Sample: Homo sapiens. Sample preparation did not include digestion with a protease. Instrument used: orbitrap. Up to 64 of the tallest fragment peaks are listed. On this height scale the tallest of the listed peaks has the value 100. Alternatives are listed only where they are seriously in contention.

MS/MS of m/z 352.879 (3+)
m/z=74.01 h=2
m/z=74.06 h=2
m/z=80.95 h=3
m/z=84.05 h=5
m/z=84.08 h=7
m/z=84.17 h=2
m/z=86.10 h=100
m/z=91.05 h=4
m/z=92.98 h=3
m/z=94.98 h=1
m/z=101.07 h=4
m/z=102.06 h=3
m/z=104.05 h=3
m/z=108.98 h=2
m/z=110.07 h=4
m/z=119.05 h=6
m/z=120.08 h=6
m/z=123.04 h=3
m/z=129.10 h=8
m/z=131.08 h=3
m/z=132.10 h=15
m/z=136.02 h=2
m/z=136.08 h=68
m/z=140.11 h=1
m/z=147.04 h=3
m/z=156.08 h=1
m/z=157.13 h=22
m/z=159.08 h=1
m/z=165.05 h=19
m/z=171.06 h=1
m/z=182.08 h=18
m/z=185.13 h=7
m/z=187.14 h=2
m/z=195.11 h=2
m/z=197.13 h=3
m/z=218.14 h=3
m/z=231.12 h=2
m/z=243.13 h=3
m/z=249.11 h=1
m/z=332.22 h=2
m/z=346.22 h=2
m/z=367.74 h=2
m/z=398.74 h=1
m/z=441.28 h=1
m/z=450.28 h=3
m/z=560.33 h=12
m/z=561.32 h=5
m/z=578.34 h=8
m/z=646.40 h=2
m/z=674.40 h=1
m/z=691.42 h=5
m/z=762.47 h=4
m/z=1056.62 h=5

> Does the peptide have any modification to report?
No, none to report.

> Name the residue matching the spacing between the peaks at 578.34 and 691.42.
With a residue mass of 113.08, leucine or isoleucine (L/I) matches the gap of 113.08.

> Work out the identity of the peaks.
182.08 = y(1) +Y; 185.13 = b(2) +AL; 441.28 = b(4) +QK; 578.34 = b(5) +H; 691.42 = b(6) +L; 346.22 = b(6)^2; 762.47 = b(7) +A; 560.33 = b(5)-18; 561.32 = b(5)-17; 674.40 = b(6)-17; 157.13 = a(2); 1056.62 = precursor; 450.28 = int(KHLA); 84.05 = Q-17 immonium; 84.08 = K-17 immonium; 86.10 = L/I immonium; 101.07 = Q immonium; 110.07 = H immonium; 136.08 = Y immonium

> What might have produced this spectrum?
ALQKHLALY [very high]

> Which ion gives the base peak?
m/z 86.10 is L/I immonium: the immonium ion of leucine or isoleucine.

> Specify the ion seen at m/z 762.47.
The signal at m/z 762.47 is annotated b(7): the first 7 residues (ALQKHLA), charge 1+.

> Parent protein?
Iron-sulfur cluster assembly factor IBA57, mitochondrial (IBA57, Q5T440), residues 135 to 143.

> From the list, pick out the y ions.
y1.